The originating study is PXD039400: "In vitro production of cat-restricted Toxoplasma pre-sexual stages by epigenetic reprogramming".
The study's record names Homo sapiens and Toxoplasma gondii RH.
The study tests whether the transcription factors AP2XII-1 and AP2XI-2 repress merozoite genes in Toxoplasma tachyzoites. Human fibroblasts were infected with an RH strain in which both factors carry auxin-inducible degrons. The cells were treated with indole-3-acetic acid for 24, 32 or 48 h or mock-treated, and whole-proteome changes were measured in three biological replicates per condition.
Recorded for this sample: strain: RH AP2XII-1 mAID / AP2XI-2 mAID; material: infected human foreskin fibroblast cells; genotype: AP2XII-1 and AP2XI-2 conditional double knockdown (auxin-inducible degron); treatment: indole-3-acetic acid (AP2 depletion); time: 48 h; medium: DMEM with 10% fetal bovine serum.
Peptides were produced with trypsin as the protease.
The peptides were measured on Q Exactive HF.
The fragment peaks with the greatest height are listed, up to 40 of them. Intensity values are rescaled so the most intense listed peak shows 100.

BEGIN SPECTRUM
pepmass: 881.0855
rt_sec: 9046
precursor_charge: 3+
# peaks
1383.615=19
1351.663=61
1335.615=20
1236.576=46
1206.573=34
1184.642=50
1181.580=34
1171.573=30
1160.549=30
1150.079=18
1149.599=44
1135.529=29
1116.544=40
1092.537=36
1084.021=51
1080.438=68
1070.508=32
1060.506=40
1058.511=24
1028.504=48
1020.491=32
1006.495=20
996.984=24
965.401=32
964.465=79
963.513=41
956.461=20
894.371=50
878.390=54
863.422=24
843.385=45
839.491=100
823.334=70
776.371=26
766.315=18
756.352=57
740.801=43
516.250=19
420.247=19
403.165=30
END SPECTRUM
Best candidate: HVQFHNDPC[Carbamidomethyl]SEEVVSVTEITWK - weak
Observed mass: 2640.235 Da
Marked peaks: {"878.390": "b7", "740.801": "b12++", "963.513": "y8", "996.984": "y17++"}
Probable second peptide in the scan: SQNLSPTELDTAFGVDAAGNC[Carbamidomethyl]DTTR (3+, m/z 880.74): y6 766.315, y7 823.334, y8 894.371, y10 1080.438